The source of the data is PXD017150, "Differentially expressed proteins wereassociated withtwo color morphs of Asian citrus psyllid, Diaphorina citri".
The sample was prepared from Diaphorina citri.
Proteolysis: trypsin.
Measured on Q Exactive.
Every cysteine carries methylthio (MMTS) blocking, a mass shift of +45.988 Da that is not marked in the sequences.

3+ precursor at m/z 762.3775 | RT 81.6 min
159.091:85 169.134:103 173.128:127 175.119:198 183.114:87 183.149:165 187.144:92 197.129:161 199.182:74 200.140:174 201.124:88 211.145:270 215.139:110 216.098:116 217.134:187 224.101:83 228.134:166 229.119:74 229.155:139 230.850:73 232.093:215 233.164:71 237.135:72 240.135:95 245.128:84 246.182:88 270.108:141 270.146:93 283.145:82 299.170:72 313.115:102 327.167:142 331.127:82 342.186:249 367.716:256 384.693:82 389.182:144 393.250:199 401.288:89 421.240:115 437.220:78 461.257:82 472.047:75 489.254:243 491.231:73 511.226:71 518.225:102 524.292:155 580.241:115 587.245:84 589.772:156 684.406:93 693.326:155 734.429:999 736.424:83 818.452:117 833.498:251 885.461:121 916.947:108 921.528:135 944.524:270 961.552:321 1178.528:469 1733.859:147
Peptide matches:
#1 DGPFYLDDTNSVQVPLMFVK, 90%
Modified residues: none
Intensity explained: 41%
Bonds covered: 9 of 19
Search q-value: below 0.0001
Order not shown by the fragments: D1-P3, F4-Y5, D7-V12, P15-L16, V19-K20
Labelled peaks:
197.129: y3^2
229.155: y2-NH3
246.182: y2
270.108: b3
313.115: internal-DTN-H2O
331.127: internal-DTN
342.186: internal-PLM
367.716: y6^2
393.250: y3
489.254: internal-PLMF
524.292: y4
580.241: b5
693.326: b6
734.429: y6
833.498: y7
944.524: y8-NH3
961.552: y8